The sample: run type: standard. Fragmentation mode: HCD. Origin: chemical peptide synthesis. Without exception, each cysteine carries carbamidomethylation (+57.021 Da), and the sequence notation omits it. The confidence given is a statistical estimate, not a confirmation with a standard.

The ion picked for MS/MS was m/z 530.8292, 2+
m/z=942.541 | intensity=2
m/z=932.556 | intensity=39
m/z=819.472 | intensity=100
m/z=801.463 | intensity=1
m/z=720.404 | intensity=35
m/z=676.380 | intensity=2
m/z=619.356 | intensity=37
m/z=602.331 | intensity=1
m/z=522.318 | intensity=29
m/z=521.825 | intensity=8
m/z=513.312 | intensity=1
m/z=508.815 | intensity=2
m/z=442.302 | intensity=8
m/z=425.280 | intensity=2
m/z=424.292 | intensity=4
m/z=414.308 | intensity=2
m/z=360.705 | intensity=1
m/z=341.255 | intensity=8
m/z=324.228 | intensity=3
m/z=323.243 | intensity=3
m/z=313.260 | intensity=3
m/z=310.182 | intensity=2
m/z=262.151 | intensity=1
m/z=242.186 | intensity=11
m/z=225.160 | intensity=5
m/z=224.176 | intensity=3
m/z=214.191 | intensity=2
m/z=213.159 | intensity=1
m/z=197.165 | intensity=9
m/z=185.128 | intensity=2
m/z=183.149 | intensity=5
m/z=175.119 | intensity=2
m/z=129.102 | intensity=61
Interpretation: KIVTPFLSR (0.99)
Modifications: none
Chemical formula: C50H85N13O12
Monoisotopic mass: 1059.6441 Da
Error: -0.2 ppm
Cleavages seen: 6 of 8
Observed mass: 1059.644 Da
Fragment ions: 175.119 y1; 262.151 y2; 619.356 y5; 310.182 y5^2+; 720.404 y6; 360.705 y6^2+; 819.472 y7; 932.556 y8; 242.186 b2; 341.255 b3; 442.302 b4; 602.331 y5-17; 801.463 y7-18; 224.176 b2-18; 225.160 b2-17; 323.243 b3-18; 324.228 b3-17; 424.292 b4-18; 425.280 b4-17; 214.191 a2; 313.260 a3; 414.308 a4; 521.825 p-18^2+; 522.318 p-17^2+; 213.159 int. IV